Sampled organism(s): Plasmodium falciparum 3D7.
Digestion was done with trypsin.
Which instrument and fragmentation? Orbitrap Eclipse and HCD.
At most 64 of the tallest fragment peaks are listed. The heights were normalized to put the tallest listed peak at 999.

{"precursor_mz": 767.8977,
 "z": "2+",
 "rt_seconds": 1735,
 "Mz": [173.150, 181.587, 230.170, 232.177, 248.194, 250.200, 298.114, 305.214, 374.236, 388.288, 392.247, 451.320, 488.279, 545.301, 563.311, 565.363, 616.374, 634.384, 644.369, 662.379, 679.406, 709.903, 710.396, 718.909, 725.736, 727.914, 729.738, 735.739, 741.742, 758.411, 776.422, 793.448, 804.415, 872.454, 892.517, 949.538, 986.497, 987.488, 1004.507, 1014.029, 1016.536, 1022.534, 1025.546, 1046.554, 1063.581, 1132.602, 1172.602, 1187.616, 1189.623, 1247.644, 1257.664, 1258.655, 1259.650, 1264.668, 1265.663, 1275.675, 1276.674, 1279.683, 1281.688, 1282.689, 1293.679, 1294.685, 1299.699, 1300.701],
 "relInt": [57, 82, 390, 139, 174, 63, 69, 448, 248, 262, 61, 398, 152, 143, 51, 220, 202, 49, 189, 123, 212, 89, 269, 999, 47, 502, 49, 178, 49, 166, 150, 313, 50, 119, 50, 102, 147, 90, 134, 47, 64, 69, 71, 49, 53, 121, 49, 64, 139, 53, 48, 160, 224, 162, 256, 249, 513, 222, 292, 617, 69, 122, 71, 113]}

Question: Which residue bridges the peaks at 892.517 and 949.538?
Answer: Here the gap is 57.021, a match for glycine (G) with its residue mass of 57.021.

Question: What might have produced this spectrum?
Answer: (tmtpro)-S(ph)NGVNNNK(tmtpro)
Match probability: 0.99

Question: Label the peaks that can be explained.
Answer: whole tag at 305.214, y1 at 451.320, b2-H3PO4 at 488.279, b3-H3PO4 at 545.301, y2 at 565.363, b4-H3PO4 at 644.369, y3-NH3 at 662.379, y3 at 679.406, p-H3PO4²⁺ at 718.909, b5-H3PO4 at 758.411, y4-NH3 at 776.422, y4 at 793.448, b6-H3PO4 at 872.454, y5 at 892.517, y6 at 949.538, b7-H3PO4 at 986.497, y7-NH3 at 1046.554, y7 at 1063.581

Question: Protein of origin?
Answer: EELM2 domain-containing protein, putative (PF3D7_1141800, Q8IHU7), residues 30 to 37.

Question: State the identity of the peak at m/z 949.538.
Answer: m/z 949.538: y6, the last 6 residues (GVNNNK), charge 1+.